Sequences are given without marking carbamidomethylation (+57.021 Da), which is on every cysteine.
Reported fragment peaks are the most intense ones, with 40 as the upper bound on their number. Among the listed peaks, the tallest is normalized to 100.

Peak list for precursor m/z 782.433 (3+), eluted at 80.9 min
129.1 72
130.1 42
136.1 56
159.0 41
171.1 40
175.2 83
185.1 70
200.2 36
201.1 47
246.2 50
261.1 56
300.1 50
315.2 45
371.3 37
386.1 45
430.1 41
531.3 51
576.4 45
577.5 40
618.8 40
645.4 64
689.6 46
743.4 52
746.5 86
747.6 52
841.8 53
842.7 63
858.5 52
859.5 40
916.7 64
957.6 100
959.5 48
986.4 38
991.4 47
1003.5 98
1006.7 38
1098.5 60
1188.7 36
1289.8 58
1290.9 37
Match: MEIKDAVAVVTGGASGLGLATTKR [very high]
Chemical formula: C100H177N29O33S
Theoretical neutral mass: 2344.2784 Da
Order taken from the database: M1-E2, I3-A8, G12-S15, G16-L17, A20-K23
Marked peaks:
175.2: y1
261.1: b2
576.4: y5
645.4: y14 2+
689.6: y6
746.5: y7
747.6: y7 13C
858.5: b8
916.7: y9
957.6: b9
1188.7: y13
1289.8: y14
1290.9: y14 13C

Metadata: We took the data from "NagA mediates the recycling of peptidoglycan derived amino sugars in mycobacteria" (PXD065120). Sampled organism(s): Mycolicibacterium smegmatis. Sample conditions: material: whole cells; medium: Middlebrook 7H9; time: mid-exponential phase (OD600 0.8); genotype: wild type. The proteins were cleaved with trypsin. Recorded on Orbitrap Fusion. Fragment tolerance: 0.5 m/z.